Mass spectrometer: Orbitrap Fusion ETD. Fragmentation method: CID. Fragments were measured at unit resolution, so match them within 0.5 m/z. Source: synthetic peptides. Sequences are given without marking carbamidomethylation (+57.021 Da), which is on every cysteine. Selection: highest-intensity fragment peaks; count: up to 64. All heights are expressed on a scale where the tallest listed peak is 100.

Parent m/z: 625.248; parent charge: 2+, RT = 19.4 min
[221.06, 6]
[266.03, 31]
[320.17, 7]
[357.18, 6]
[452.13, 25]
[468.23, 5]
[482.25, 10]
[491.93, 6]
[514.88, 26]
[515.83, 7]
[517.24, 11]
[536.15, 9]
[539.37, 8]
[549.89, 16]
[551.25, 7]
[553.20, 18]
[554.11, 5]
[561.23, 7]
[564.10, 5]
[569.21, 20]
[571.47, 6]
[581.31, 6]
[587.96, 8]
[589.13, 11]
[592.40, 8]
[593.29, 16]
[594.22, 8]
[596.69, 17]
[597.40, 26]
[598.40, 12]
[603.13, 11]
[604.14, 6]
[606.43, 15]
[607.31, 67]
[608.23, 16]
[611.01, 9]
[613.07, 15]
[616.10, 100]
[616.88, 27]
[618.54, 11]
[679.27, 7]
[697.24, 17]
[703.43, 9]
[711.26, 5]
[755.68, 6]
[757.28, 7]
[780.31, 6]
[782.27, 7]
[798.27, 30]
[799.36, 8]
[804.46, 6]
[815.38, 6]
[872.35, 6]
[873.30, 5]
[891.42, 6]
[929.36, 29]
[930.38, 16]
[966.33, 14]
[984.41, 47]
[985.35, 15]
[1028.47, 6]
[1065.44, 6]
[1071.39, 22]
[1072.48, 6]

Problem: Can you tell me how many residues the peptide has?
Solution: 11 amino acid residues.

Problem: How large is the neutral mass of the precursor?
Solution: Result 1248.481 Da; calc: (m/z − 1.00728) × 2.

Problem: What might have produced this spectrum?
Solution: DHAQSSATWSC, probability 0.99

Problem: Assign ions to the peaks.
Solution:
| m/z | ion |
|---|---|
| 266.03 | y2 |
| 452.13 | y3 or b4 |
| 536.15 | y4-NH3 or b10++ |
| 553.20 | y4 |
| 554.11 | y4 isotope |
| 616.10 | precursor-H2O++ |
| 679.27 | b7-H2O |
| 697.24 | b7 |
| 711.26 | y6 |
| 798.27 | y7 or b8 |
| 966.33 | b9-H2O |
| 984.41 | b9 |
| 985.35 | b9 isotope |
| 1071.39 | b10 |
| 1072.48 | b10 isotope |